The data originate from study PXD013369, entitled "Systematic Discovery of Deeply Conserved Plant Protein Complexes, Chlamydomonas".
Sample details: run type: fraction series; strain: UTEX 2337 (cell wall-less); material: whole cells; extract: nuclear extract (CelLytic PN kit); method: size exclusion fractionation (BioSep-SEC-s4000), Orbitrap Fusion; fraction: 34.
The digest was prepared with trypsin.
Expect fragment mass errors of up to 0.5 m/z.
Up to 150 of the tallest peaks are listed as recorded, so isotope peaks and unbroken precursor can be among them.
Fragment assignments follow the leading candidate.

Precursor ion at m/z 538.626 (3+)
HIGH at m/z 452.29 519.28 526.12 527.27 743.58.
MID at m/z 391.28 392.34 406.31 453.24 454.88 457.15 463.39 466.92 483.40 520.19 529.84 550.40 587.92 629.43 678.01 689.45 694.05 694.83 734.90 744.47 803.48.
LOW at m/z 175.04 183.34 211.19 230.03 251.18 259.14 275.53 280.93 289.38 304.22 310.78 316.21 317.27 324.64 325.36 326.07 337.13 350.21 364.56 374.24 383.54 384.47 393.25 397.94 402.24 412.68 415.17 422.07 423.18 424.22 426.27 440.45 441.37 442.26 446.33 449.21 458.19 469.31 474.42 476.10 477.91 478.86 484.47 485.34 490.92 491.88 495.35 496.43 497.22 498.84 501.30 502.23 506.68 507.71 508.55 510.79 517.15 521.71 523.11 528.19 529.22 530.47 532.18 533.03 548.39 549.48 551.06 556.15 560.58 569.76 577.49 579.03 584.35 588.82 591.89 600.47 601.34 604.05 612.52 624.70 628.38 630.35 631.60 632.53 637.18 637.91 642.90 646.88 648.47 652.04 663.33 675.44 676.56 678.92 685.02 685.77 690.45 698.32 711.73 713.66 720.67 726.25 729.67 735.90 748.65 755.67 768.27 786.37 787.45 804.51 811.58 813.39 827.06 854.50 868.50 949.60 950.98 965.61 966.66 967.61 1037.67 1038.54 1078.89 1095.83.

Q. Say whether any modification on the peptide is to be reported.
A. No, nothing to report.

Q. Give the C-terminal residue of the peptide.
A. R (arginine).

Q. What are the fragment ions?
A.
* 391.28 = y3
* 519.28 = y4
* 632.53 = y5
* 689.45 = y6
* 803.48 = y7
* 966.66 = y8
* 1037.67 = y9
* 587.92 = y10^2
* 392.34 = y10^3
* 694.05 = y12^2
* 743.58 = y13^2
* 440.45 = b4
* 577.49 = b5
* 289.38 = b5^2
* 648.47 = b6
* 406.31 = b7^2
* 491.88 = b9^2
* 548.39 = b10^2
* 965.61 = b9-NH3
* 441.37 = b4 iso1
* 520.19 = y4 iso1
* 690.45 = y6 iso1
* 804.51 = y7 iso1
* 967.61 = y8 iso1
* 1038.54 = y9 iso1

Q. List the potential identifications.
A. {"KVLVHAYNGIQSER": "99%"}

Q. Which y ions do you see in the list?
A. y3, y4, y5, y6, y7, y8, y9, y10, y12 and y13.

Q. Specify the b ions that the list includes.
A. b4, b5, b6, b7, b9 and b10.

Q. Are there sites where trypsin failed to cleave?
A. 1; cleavage was missed after K1.

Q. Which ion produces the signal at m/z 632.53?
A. Peak at m/z 632.53, assigned y5: the last 5 residues (IQSER), charge 1+.